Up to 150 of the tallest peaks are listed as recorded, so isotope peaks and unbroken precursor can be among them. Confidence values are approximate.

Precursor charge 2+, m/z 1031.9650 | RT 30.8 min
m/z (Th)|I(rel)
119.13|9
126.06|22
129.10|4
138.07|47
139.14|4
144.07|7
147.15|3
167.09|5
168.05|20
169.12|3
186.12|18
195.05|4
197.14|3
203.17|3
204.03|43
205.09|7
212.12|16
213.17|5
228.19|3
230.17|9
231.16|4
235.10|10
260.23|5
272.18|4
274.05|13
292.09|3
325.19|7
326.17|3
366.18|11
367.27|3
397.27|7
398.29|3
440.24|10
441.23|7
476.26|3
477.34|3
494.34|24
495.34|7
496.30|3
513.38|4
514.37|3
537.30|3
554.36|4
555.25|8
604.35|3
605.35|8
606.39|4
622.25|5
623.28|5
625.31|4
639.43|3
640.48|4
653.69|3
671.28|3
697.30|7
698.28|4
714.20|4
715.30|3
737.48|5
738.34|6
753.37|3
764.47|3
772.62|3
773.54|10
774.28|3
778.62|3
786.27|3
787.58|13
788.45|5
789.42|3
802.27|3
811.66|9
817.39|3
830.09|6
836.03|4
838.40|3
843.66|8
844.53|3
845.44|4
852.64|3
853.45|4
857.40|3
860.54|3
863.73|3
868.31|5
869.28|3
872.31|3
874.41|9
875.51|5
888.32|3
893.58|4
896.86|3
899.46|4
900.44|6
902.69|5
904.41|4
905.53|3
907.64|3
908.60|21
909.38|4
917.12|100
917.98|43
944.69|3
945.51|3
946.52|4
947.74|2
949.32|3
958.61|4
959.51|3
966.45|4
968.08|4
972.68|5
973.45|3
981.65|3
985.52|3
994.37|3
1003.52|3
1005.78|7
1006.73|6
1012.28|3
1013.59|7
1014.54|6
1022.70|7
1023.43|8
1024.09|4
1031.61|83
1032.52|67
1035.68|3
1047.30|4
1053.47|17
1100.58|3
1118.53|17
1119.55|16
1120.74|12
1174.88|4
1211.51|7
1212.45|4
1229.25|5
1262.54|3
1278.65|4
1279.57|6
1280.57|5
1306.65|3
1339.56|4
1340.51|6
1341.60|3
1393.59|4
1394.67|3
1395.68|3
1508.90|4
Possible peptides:
1. TQPN(deam)LDNC(cam)PFHDQ(deam)PHLK (speculative)
2. TQPNLDNC(cam)PFHDQ(deam)PHLK via the M+1 peak (speculative)
3. TQ(deam)PNLDNC(cam)PFHDQ(deam)PHLK (speculative)
Measured neutral mass: 2061.915 Da
Explained peaks for the first candidate:
| m/z | ion |
|---|---|
| 147.15 | y1 |
| 260.23 | y2 |
| 397.27 | y3 |
| 494.34 | y4 |
| 623.28 | y5 |
| 738.34 | y6 |
| 1279.57 | y10 |
| 1393.59 | y11 |
| 811.66 | y13 2+ |
| 917.12 | y15 2+ |
| 230.17 | b2 |
| 555.25 | b5 |
| 605.35 | y5-H2O |
| 857.40 | y7-H2O |
| 908.60 | y15-H2O 2+ |
| 212.12 | b2-H2O |
| 537.30 | b5-H2O |
| 495.34 | y4 isotope |
| 1280.57 | y10 isotope |
| 1394.67 | y11 isotope |

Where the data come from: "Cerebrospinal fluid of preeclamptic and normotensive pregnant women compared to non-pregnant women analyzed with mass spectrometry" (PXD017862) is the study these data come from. This one is from Homo sapiens. Sample conditions: material: cerebrospinal fluid; clinical group: non-pregnant. The protease here was trypsin. MS2 spectra: HCD, acquired on Orbitrap Fusion Lumos. Expect fragment mass errors of up to 0.5 m/z.